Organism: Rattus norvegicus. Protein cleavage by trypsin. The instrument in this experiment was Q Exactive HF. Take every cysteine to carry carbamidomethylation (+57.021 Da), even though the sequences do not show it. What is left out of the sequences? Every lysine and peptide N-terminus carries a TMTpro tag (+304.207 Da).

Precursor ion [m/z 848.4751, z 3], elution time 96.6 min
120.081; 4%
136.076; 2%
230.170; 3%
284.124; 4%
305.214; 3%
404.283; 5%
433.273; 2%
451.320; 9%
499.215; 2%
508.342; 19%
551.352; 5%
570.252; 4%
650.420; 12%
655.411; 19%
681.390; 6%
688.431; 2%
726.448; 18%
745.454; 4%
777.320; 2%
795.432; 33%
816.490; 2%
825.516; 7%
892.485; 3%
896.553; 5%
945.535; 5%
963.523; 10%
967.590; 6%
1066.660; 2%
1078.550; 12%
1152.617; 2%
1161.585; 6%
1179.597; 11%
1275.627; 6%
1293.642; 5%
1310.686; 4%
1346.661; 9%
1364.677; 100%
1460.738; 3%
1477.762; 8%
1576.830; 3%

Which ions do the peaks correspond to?
| m/z | ion |
|---|---|
| 451.32 | y1 |
| 508.34 | y2 |
| 655.41 | y3 |
| 726.45 | y4 |
| 825.52 | y5 |
| 896.55 | y6 |
| 967.59 | y7 |
| 1066.66 | y8 |
| 433.27 | b1 |
| 681.39 | b3 |
| 795.43 | b4 |
| 892.49 | b5 |
| 963.52 | b6 |
| 1078.55 | b7 |
| 1179.60 | b8 |
| 1293.64 | b9 |
| 1364.68 | b10 |
| 1477.76 | b11 |
| 1576.83 | b12 |
| 1161.59 | b8-H2O |
| 1275.63 | b9-H2O |
| 1346.66 | b10-H2O |
| 1460.74 | b11-NH3 |
| 284.12 | internal PAD |
| 499.22 | internal PADTN |
| 570.25 | internal PADTNA |
| 120.08 | imm. F |
| 305.21 | cleaved tag |

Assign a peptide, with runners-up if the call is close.
1) QTFNPADTNALVAAVAFGK	confident, 99%

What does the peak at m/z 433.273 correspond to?
m/z: 433.273 | Ion: b1 | Description: the first residue (Q), charge 1+

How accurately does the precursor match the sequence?
Referenced to the computed m/z of 848.4753, the error is -0.2 ppm.

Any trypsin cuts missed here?
Missed sites: 0.

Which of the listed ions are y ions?
y1, y2, y3, y4, y5, y6, y7 and y8.